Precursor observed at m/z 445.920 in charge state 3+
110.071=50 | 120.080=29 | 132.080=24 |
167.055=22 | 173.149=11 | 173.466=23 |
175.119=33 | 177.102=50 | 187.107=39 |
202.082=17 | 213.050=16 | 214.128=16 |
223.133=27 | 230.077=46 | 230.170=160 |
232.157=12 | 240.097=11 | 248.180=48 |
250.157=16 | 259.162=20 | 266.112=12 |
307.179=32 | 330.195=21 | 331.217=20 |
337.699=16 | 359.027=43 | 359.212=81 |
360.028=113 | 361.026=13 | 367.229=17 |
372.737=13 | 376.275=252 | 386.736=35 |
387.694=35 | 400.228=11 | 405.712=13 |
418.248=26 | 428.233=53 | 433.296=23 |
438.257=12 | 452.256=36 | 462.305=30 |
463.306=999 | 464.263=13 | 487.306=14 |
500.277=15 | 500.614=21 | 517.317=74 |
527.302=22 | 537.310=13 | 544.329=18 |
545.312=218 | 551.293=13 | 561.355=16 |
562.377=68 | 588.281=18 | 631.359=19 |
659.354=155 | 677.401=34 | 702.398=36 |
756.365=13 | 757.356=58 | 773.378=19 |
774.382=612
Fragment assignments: y1 +K(+229.16) = 376.275, y2 +S = 463.306, y2^2+ = 232.157, y3 +V = 562.377, y4 +D = 677.401, b1 +(+229.16)-E = 359.212, b3 +SV = 545.312, b4 +N = 659.354, b5 +D = 774.382, y4-H2O^2+ = 330.195, b2-H2O = 428.233, b3-H2O = 527.302, b5-H2O = 756.365, b5-NH3 = 757.356, a1 = 331.217, a2 = 418.248, a3 = 517.317, a4 = 631.359, int(SV) = 187.107, int(ND-CO) = 202.082, int(ND) = 230.077, whole tag = 230.170
Candidates, best first:
#1 (+229.16)-ESVNDVSK(+229.16)	near certain
Share of listed intensity explained: 74%
Bonds covered: 6 of 7
Species: Chaetomium thermophilum

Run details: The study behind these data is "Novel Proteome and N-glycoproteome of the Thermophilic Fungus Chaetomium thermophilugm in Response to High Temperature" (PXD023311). Sampled organism(s): Thermochaetoides thermophila. Conditions of this sample: strain: CGMCC 3.17990; material: mycelium; medium: CCM medium; time: 3 days growth; temperature: 30, 50 and 55 °C mixed in one TMT set; fraction: 6. Peptides were produced with trypsin as the protease. The spectra come from Q Exactive Plus, and fragmentation was by HCD.